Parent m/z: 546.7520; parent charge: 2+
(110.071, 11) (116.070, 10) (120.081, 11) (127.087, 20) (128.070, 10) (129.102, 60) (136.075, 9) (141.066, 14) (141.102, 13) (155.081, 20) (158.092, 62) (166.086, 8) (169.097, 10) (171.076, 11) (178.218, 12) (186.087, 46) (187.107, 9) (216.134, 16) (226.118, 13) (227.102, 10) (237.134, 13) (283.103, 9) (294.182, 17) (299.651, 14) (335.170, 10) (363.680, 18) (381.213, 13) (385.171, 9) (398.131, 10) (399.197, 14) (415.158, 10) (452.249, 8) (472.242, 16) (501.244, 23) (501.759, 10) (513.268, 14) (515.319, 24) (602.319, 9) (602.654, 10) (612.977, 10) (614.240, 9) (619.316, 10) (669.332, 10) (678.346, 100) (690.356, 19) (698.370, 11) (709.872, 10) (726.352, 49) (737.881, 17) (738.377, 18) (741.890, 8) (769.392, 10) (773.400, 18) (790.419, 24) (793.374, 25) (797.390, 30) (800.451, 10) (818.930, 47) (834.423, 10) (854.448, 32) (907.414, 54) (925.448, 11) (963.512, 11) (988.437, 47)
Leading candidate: NANDPEASKF
P(correct): 99%
PTMs: none; Formula: C46H69N13O18; Mass error: +1.0 ppm; Explained intensity: 32%; Bond coverage: 7 of 9; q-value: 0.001; Protein match: Inorganic pyrophosphatase 2, mitochondrial (PPA2, Q9H2U2); Position in protein: 208-217; Species: Homo sapiens; Precursor neutral mass: 1091.489 Da; Order not shown by the fragments: N1-A2, P5-E6
Fragment annotation: y1 166.086; y2 294.182; y3 381.213; y4 452.249; y6 678.346; y7 793.374; y8 907.414; b2 186.087; b4 415.158; b3-NH3 283.103; b4-NH3 398.131; a2 158.092; internal-PEAS 385.171; internal-PEASK 513.268; imm F 120.081

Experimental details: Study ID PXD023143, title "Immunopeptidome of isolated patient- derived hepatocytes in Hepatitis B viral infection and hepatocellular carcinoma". Biological source: Homo sapiens. Digestion protocol: none (no protease). Recorded with HCD fragmentation (instrument: Orbitrap Fusion Lumos).